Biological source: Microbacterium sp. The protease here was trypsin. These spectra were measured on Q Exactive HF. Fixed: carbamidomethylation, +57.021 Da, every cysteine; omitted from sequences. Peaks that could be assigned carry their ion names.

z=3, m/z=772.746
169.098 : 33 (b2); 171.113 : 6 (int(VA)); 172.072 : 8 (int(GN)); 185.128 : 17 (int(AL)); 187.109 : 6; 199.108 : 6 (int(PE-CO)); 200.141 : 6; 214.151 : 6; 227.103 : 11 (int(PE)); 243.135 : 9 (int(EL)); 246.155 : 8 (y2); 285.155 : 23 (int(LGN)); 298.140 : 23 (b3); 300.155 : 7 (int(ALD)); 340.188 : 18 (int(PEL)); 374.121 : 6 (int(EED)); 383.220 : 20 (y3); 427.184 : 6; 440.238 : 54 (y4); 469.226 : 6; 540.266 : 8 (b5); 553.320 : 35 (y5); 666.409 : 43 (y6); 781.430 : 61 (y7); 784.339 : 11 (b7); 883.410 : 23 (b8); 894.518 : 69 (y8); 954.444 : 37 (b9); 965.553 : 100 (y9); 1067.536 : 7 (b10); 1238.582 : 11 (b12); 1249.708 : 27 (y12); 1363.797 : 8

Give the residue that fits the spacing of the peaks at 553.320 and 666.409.
The spacing comes out at 113.089. That corresponds to leucine or isoleucine (L/I), residue mass 113.084.

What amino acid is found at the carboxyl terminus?
That is arginine (R).

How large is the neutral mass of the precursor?
2315.216 Da, obtained as 3 × (m/z − 1.00728).

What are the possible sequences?
APELEEDVALGNIALDLLGHAR (confidence 95%)